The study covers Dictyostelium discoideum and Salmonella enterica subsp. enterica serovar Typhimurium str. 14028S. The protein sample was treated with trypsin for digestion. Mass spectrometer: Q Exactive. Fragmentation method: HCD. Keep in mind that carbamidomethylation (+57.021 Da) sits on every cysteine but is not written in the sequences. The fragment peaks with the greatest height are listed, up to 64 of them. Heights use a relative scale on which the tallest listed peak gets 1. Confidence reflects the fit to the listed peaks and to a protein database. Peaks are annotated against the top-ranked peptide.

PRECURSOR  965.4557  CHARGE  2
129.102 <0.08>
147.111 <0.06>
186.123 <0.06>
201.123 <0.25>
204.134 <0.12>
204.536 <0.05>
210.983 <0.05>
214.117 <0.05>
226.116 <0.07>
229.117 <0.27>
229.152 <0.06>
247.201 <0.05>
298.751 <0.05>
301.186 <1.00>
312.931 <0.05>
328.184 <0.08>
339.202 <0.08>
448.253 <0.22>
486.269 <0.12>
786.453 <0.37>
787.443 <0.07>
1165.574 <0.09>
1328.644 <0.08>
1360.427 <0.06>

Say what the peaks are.
147.111 → y1
204.134 → y2
301.186 → y3
448.253 → y4
786.453 → y7
1165.574 → y10
1328.644 → y11
229.117 → b2
328.184 → b3
129.102 → y1-H2O
186.123 → y2-H2O
201.123 → a2
214.117 → VN internal
226.116 → PQ internal
339.202 → PQL internal
486.269 → PQLF internal

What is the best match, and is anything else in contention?
DLVNCYESYPQLFPGK, very high

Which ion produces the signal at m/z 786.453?
m/z 786.453 is identified as y7, representing the last 7 residues (PQLFPGK), charge 1+.

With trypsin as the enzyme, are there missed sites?
Missed cleavages: none.

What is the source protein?
Uncharacterized protein (DDB_G0281351, Q54U24, Dictyostelium discoideum), residues 210 to 225.